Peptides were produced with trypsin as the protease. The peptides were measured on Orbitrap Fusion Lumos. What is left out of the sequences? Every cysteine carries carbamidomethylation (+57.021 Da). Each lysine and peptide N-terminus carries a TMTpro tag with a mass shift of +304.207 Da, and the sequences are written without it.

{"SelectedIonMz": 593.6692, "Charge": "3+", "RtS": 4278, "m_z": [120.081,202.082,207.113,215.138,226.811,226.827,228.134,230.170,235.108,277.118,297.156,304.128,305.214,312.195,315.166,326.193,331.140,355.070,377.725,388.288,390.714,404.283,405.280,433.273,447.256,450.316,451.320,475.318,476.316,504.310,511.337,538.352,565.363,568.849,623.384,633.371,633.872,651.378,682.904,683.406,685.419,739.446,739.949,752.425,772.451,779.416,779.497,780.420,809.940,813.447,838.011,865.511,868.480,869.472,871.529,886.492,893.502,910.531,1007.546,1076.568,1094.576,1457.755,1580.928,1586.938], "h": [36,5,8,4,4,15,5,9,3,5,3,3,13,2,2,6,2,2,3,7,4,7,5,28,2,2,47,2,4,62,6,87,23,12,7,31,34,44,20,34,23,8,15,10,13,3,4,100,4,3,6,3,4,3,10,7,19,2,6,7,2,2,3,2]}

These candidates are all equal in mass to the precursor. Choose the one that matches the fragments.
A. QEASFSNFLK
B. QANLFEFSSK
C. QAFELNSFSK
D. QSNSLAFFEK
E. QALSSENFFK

Select C (QAFELNSFSK).

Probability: 99%
Fragment ions: 780.420 b4, 538.352 y2, 504.310 b2, 451.320 y1, 651.378 b3, 120.081 Imm-F, 633.371 b3-H2O, 433.273 b1, 685.419 y3, 893.502 b5, 305.214 tag ion, 772.451 y4, 752.425 a4, 207.113 internal SF-CO, 886.492 y5, 623.384 a3, 1076.568 b7-H2O, 1007.546 b6, 202.082 internal NS, 405.280 a1, 228.134 internal LN, 277.118 internal FE, 868.480 y5-H2O, 476.316 a2, 865.511 a5, 235.108 internal SF, 377.725 y4-H2O^2, 297.156 internal LNS-H2O, 869.472 y5-NH3, 1094.576 b7, 315.166 internal LNS